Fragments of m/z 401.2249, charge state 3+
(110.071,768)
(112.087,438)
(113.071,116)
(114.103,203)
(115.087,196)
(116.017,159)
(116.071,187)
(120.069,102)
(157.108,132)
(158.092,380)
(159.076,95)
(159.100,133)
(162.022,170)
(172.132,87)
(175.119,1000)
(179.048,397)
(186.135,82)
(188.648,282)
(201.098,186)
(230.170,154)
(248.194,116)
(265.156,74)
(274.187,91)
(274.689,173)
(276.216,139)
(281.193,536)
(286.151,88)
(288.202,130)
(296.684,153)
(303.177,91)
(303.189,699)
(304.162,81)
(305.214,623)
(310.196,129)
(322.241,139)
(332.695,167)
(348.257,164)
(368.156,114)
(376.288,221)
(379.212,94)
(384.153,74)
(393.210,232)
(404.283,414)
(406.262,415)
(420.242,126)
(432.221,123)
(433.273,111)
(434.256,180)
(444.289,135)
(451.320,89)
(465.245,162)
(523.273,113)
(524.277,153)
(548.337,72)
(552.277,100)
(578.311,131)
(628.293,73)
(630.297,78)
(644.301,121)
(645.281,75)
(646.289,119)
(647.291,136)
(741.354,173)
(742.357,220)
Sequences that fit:
1. (tmtpro)-RPPDEQR, probability 0.99
Elemental formula: C44[13C]7H85N15[15N]2O16 | Error: -0.6 ppm | Backbone bonds with an ion: 5 of 6 | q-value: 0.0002 | Organism: Homo sapiens | Precursor neutral mass: 1200.653 Da
Ion assignments: 112.087: imm(R-NH3) | 157.108: y1-H2O | 158.092: y1-NH3 | 175.119: y1 | 286.151: y2-NH3 | 303.177: y2 | 305.214: cleaved tag | 432.221: y3 | 644.301: y5 | 741.354: y6

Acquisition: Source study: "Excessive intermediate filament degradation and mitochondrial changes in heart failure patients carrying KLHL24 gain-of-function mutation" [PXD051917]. The sample derives from Homo sapiens. Digestion protease: trypsin. Setup: Orbitrap Exploris 480, HCD.